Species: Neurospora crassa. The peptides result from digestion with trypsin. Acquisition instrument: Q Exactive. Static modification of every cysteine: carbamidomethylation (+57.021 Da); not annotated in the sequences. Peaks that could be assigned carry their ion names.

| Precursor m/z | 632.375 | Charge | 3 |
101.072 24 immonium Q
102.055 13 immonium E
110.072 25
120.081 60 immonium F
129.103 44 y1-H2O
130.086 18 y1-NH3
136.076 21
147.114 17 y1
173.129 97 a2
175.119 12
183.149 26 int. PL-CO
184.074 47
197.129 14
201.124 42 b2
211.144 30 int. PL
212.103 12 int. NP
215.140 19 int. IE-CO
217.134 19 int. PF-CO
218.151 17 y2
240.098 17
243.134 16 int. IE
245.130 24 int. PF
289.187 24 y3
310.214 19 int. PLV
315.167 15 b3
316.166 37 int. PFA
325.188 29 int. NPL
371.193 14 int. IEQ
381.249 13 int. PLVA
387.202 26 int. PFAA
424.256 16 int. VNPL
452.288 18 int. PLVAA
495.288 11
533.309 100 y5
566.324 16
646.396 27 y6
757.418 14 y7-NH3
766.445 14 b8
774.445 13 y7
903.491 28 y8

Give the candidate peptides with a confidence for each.
TVNPLVAAIIEQLPFAAK
Certainty: 0.99

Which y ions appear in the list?
y1, y2, y3, y5, y6, y7 and y8.